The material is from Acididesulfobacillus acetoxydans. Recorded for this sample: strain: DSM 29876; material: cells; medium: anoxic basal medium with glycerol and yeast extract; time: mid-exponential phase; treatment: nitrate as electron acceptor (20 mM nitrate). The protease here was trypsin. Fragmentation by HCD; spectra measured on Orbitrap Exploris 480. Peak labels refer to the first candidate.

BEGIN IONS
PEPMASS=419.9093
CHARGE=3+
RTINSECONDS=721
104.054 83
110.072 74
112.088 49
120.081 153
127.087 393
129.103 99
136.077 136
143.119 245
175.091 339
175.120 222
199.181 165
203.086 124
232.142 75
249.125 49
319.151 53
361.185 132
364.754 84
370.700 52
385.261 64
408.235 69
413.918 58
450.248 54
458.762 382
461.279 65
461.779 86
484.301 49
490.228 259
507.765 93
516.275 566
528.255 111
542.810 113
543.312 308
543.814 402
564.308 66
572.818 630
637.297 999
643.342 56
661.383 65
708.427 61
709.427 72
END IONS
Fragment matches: 110.072 -> imm H, 112.088 -> imm R-NH3, 136.077 -> imm Y, 175.120 -> y_1+, 199.181 -> a_2+, 408.235 -> y_6++, 450.248 -> y_7-NH3++, 458.762 -> y_7++, 507.765 -> y_8-NH3++, 516.275 -> y_8++, 564.308 -> y_9-NH3++, 572.818 -> y_9++, 661.383 -> y_5-NH3+
Peptide call: ILDTHYAIRR
P(correct): 99%
Calculated mass: 1256.6990 Da; Explained intensity: 36%; Bonds covered: 5 of 9; Organism: Acididesulfobacillus acetoxydans; Observed mass: 1256.706 Da